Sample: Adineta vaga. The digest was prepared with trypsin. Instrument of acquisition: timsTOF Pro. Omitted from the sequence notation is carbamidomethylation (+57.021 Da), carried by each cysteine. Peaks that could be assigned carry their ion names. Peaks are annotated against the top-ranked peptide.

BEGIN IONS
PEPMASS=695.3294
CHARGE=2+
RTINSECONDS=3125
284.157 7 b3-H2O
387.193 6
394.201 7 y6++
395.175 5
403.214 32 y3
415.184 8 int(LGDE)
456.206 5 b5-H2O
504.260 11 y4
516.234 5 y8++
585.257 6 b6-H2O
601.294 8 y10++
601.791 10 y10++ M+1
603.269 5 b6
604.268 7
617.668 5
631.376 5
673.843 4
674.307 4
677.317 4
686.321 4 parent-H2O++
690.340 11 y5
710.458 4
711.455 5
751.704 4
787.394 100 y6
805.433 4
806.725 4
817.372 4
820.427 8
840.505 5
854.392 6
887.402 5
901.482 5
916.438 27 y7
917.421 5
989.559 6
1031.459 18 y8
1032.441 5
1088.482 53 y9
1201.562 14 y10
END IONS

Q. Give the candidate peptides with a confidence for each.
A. STLGDEPWTPMR
Posterior probability: 0.99
Competing matches: none close

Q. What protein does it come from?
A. Uncharacterized protein (IZO911_LOCUS31381, A0A818XEA5, Adineta steineri), residues 802 to 813 (shared; other genes: 4).

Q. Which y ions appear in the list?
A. y3, y4, y5, y6, y7, y8, y9 and y10.